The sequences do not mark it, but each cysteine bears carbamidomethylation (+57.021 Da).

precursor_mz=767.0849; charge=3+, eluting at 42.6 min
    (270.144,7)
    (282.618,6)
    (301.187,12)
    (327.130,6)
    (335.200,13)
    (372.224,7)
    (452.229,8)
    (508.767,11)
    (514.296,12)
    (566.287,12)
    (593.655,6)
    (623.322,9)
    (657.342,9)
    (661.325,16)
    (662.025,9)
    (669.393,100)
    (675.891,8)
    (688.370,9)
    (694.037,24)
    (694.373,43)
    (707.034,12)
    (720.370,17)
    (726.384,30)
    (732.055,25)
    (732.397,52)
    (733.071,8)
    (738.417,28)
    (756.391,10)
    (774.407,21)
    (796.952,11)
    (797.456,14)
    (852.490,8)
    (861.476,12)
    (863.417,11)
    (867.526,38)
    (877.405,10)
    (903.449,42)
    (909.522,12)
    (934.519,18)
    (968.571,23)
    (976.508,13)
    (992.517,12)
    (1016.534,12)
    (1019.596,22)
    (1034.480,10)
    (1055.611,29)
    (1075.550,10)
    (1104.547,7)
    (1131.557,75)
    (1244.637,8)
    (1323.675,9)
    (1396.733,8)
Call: PIFSDTLELDLSTVVPSLAGPK - tentative; alternatively PLFSDTLELDLSTVVPSLAGPK - tentative
Interpreted peaks (top candidate): y3 301.187, y7²⁺ 335.200, y4 372.224, b6 661.325, y7 669.393, b7-H2O 756.391, b7 774.407, y17-H2O²⁺ 861.476, y9 867.526, b8 903.449, y10 968.571, b9 1016.534, y11 1055.611, b10 1131.557, b11 1244.637

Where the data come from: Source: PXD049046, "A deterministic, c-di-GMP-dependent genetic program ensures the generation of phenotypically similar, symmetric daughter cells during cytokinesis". Organism: Myxococcus xanthus. Sample conditions: material: cells; treatment: biotin 100 µM and cephalexin 35 µg/ml; time: 4 h; medium: 1% CTT liquid medium; extract: streptavidin enrichment of biotinylated proteins, on-bead tryptic digest. The peptides come from proteins digested with trypsin. The spectra come from Orbitrap Exploris 480, and fragmentation was by HCD.